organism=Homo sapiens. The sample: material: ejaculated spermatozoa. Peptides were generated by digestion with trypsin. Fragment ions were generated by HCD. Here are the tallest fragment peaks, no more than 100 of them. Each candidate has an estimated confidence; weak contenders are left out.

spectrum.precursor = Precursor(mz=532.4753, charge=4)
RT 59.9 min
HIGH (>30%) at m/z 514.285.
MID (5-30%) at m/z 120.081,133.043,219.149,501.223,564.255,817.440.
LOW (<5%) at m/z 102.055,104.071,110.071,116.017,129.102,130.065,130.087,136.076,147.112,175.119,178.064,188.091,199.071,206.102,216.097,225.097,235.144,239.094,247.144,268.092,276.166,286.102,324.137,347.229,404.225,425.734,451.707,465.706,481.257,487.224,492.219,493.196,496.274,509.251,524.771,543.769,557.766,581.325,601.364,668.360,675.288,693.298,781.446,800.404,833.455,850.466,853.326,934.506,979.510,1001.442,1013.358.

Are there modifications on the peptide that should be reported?
Yes. Reportable: carbamidomethylation on C11, carbamidomethylation on C12 and carbamidomethylation on C14.

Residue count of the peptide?
Residues: 17.

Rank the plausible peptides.
HSMHPGPWAIC[+57.0215]C[+57.0215]EC[+57.0215]QTR 0.99

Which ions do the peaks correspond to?
501.223 → b9²⁺
133.043 → immonium C(cam)
564.255 → y4
853.326 → y6
465.706 → b8²⁺
693.298 → y5
493.196 → b4
110.071 → immonium H
175.119 → y1
1013.358 → y7
404.225 → y3
509.251 → PGPWA internal
557.766 → b10²⁺
492.219 → b9-H2O²⁺
1001.442 → b9
675.288 → y5-H2O
276.166 → y2
102.055 → immonium E
225.097 → b2
324.137 → b6²⁺

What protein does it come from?
Uncharacterized protein C16orf95 (C16orf95, Q9H693), residues 67 to 83.

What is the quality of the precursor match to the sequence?
That is an error of +0.8 ppm, since the calculated m/z is 532.4748.